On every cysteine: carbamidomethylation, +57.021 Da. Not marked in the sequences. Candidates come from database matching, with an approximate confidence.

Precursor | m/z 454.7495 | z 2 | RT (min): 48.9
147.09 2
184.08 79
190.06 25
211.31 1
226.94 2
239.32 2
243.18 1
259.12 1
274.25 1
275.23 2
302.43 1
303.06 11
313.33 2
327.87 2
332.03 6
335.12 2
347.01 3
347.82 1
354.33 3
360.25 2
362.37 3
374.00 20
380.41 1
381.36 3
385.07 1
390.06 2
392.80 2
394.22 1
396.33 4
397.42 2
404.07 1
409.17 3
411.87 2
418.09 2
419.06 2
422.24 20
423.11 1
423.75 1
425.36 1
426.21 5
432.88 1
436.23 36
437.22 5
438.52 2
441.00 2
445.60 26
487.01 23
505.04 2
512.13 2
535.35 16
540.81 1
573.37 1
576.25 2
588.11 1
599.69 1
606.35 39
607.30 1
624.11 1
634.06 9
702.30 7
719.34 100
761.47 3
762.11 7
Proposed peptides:
1. [Acetyl]-M[Oxidation]LAIFQK	secure
Modifications: acetylation on the N-terminus and oxidation on M1 | Formula: C42H69N9O11S | Precursor error: +0.8 ppm | Cleavages seen: 6 of 6 | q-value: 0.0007 | Measured neutral mass: 907.484 Da
Peak identities: 147.09 is y1, 190.06 is b1, 303.06 is b2, 374.00 is b3, 422.24 is y3, 423.11 is y3+i, 445.60 is prec-H2O²⁺, 487.01 is b4, 535.35 is y4, 606.35 is y5, 607.30 is y5+i, 634.06 is b5, 702.30 is y6-NH3, 719.34 is y6

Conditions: Sample: Oryza sativa. Conditions of this sample: material: undifferentiated cultured cells; extract: tryptic digest; fraction: SCX flow-through. The protease here was trypsin. Instrument: LTQ Orbitrap (fragmentation by CID). MS2 resolution: low (0.5 m/z tolerance).